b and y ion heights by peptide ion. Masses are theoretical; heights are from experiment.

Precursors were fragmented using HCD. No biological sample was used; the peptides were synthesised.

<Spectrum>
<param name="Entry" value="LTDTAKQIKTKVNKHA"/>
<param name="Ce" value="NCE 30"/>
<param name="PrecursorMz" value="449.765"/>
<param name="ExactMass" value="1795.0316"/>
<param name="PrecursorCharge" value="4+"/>
<mz>215.139 227.114 284.664 348.711 355.209 399.235 410.247 431.214 432.270 455.949 463.283 469.252 489.632 519.825 527.974 561.656 568.320 583.854 647.901 683.420 696.415 733.944 758.404 785.470 791.457 797.463 925.558</mz>
<rel>108 283 8 22 14 57 8 9 35 44 36 30 277 34 620 1000 70 46 100 95 43 122 32 15 21 65 14</rel>
<label>"b2" "y2" "y5(2+)" "y6(2+)" "y3" "y7(2+)" "b11(3+)" "b4" "y11(3+)" "y12(3+)" "y8(2+)" "y4" "y13(3+)" "y9(2+)" "y14(3+)" "y15(3+)" "y5" "y10(2+)" "y11(2+)" "y12(2+)" "y6" "y13(2+)" "b7" "b14(2+)" "y14(2+)" "y7" "y8"</label>
</Spectrum>

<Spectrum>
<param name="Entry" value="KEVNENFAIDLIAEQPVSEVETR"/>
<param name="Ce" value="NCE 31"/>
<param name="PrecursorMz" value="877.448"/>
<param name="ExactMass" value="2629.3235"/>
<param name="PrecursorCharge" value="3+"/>
<mz>175.119 258.145 276.167 357.213 405.209 431.209 458.740 466.727 504.278 523.269 580.783 600.299 633.320 637.325 679.352 693.867 714.342 720.352 729.385 819.421 861.410 916.473 932.447 1044.532 1045.531 1160.558 1173.575 1244.612 1273.642 1357.696 1386.726 1457.763</mz>
<rel>132 30 99 32 59 31 114 84 64 61 294 50 44 113 26 35 33 190 24 78 77 1000 141 180 183 267 180 246 194 60 67 47</rel>
<label>"y1" "b2" "y2" "b3" "y3" "b7(2+)" "y8(2+)" "b8(2+)" "y4" "b9(2+)" "b10(2+)" "b5" "y5" "b11(2+)" "y12(2+)" "b12(2+)" "b6" "y6" "b13(2+)" "y7" "b7" "y8" "b8" "y9" "b9" "b10" "y10" "y11" "b11" "y12" "b12" "b13"</label>
</Spectrum>

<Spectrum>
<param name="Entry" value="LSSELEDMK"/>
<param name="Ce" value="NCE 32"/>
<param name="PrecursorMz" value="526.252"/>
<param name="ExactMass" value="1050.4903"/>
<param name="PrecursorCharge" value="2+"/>
<mz>147.113 201.123 278.153 288.155 393.180 417.198 426.194 469.710 522.223 635.307 764.349 851.382 938.414</mz>
<rel>371 584 515 12 261 151 59 8 247 477 193 1000 888</rel>
<label>"y1" "b2" "y2" "b3" "y3" "b4" "y7(2+)" "y8(2+)" "y4" "y5" "y6" "y7" "y8"</label>
</Spectrum>

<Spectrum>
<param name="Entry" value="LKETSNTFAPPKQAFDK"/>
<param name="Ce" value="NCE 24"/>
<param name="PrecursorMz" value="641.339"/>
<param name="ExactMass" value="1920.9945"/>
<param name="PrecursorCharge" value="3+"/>
<mz>147.113 242.186 262.140 371.229 461.237 465.756 496.756 501.274 625.332 682.354 725.870 774.399 776.394 833.452 840.915 888.452 904.963 921.468 930.504 992.505 1001.541</mz>
<rel>49 228 27 71 17 293 13 42 18 15 88 40 231 62 1000 35 41 23 197 76 48</rel>
<label>"y1" "b2" "y2" "b3" "b8(2+)" "y8(2+)" "b9(2+)" "y9(2+)" "y11(2+)" "y12(2+)" "y13(2+)" "b7" "y14(2+)" "y7" "y15(2+)" "b16(2+)" "y16(2+)" "b8" "y8" "b9" "y9"</label>
</Spectrum>

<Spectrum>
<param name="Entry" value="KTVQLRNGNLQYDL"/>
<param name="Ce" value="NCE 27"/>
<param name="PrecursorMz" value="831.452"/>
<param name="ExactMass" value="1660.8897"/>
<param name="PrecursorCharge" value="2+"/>
<mz>230.150 247.129 410.192 538.251 562.830 626.860 708.391 726.462 765.905 1011.569 1092.543 1124.653 1205.627 1252.712 1333.686 1432.754 1533.802</mz>
<rel>73 50 90 72 98 753 536 54 1000 79 95 195 107 225 101 125 115</rel>
<label>"b2" "y2" "y3" "y4" "b10(2+)" "b11(2+)" "b12(2+)" "b6" "b13(2+)" "b9" "y9" "b10" "y10" "b11" "y11" "y12" "y13"</label>
</Spectrum>

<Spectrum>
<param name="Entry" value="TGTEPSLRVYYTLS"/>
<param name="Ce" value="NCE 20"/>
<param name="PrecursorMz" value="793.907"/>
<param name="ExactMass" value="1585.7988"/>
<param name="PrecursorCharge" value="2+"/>
<mz>159.076 219.134 260.124 320.182 389.167 483.245 486.219 552.788 573.251 599.827 634.320 646.308 664.348 684.843 686.336 714.872 741.385 745.377 842.437 901.478 941.505 1014.562 1101.594 1104.568 1198.647 1267.632 1327.689 1368.679 1428.737</mz>
<rel>34 297 103 192 405 157 11 68 17 125 233 56 33 1000 33 38 444 20 56 50 128 13 30 260 648 301 43 284 13</rel>
<label>"b2" "y2" "b3" "y3" "b4" "y4" "b5" "b10(2+)" "b6" "y10(2+)" "b11(2+)" "y5" "y11(2+)" "b12(2+)" "b7" "y12(2+)" "b13(2+)" "y6" "b8" "y7" "b9" "y8" "y9" "b10" "y10" "b11" "y11" "b12" "y12"</label>
</Spectrum>

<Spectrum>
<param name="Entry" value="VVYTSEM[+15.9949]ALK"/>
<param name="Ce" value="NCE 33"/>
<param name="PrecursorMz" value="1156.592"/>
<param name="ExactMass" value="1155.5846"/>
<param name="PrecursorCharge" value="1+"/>
<mz>147.113 199.144 260.197 331.234 362.207 463.255 478.269 550.287 607.312 679.330 694.344 795.392 826.365 897.402 958.455</mz>
<rel>154 414 239 537 427 472 1000 158 402 588 519 476 634 622 591</rel>
<label>"y1" "b2" "y2" "y3" "b3" "b4" "y4" "b5" "y5" "b6" "y6" "y7" "b7" "b8" "y8"</label>
</Spectrum>

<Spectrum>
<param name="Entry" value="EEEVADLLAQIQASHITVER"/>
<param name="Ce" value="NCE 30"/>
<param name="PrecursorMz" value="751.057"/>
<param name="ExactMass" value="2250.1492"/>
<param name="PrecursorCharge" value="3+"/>
<mz>175.119 259.092 304.162 388.135 504.278 577.320 641.349 676.868 733.410 789.952 841.453 847.465 882.984 912.490 932.518 997.039 1040.548 1153.632 1281.691 1352.728</mz>
<rel>119 213 66 276 158 98 62 614 577 230 147 367 1000 205 257 144 263 197 174 143</rel>
<label>"y1" "b2" "y2" "b3" "y4" "y10(2+)" "y11(2+)" "y12(2+)" "y13(2+)" "y14(2+)" "y7" "y15(2+)" "y16(2+)" "y8" "y17(2+)" "y18(2+)" "y9" "y10" "y11" "y12"</label>
</Spectrum>

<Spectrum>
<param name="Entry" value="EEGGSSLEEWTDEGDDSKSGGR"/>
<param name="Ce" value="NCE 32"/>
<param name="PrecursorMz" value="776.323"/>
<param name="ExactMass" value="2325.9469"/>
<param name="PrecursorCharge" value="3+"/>
<mz>175.119 232.140 259.092 289.162 296.164 353.678 376.194 439.702 504.223 561.737 591.321 612.260 660.284 705.300 706.348 769.821 821.375 834.343 878.396 890.885 934.401 977.917 1007.439 1034.938 1104.448 1122.466 1205.496 1223.513 1409.593 1538.635 1667.678</mz>
<rel>119 95 656 301 79 100 811 304 357 488 871 975 89 945 559 651 209 769 997 326 259 108 730 300 66 805 121 1000 369 217 77</rel>
<label>"y1" "y2" "b2" "y3" "y6(2+)" "y7(2+)" "y4" "y9(2+)" "y10(2+)" "y11(2+)" "y6" "y12(2+)" "b7" "y13(2+)" "y7" "y14(2+)" "y8" "y15(2+)" "y9" "y16(2+)" "y17(2+)" "y18(2+)" "y10" "y20(2+)" "b10" "y11" "b11" "y12" "y13" "y14" "y15"</label>
</Spectrum>